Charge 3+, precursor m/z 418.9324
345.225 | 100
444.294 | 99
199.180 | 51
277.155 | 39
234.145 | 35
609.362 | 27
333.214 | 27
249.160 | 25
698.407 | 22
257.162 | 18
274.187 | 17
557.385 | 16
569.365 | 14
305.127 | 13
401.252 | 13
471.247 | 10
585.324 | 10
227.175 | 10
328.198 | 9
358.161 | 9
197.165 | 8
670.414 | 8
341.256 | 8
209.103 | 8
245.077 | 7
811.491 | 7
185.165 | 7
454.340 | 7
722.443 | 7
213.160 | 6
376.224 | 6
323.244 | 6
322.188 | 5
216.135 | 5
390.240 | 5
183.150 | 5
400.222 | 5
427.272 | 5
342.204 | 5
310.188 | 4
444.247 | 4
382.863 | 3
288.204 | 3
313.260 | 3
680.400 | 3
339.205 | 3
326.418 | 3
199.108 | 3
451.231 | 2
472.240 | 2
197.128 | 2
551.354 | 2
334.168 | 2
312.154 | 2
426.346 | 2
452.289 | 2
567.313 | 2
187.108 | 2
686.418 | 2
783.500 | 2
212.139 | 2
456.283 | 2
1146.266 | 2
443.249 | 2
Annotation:
* 274.187 = y(2) +VR
* 345.225 = y(3) +A
* 444.294 = y(4) +V
* 557.385 = y(5) +L
* 686.418 = y(6) +E
* 341.256 = b(3) +KVL
* 454.340 = b(4) +I
* 569.365 = b(5) +D
* 698.407 = b(6) +E
* 811.491 = b(7) +L
* 257.162 = y(2)-NH3
* 328.198 = y(3)-NH3
* 427.272 = y(4)-NH3
* 323.244 = b(3)-H2O
* 551.354 = b(5)-H2O
* 680.400 = b(6)-H2O
* 313.260 = a(3)
* 426.346 = a(4)
* 670.414 = a(6)
* 783.500 = a(7)
* 185.165 = VL-CO internal
* 213.160 = VL internal
* 245.077 = DE internal
* 342.204 = LID internal
* 358.161 = IDE internal
* 471.247 = LIDE internal
Proposed peptide: KVLIDELVAVR, 99%
Modified residues: none; Precursor mass error: +3.7 ppm; Explained intensity: 53%; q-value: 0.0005; Measured neutral mass: 1253.775 Da; Residues the ladder does not order: K1-L3, V10-R11
Apparently also in the isolation window: LIYLVSK [z=2] - b(2) 227.175, y(2) 234.145, y(3) 333.214, b(3) 390.240, y(5) 609.362, y(6) 722.443

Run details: For digestion, trypsin was used. Which instrument and fragmentation? Q Exactive and HCD.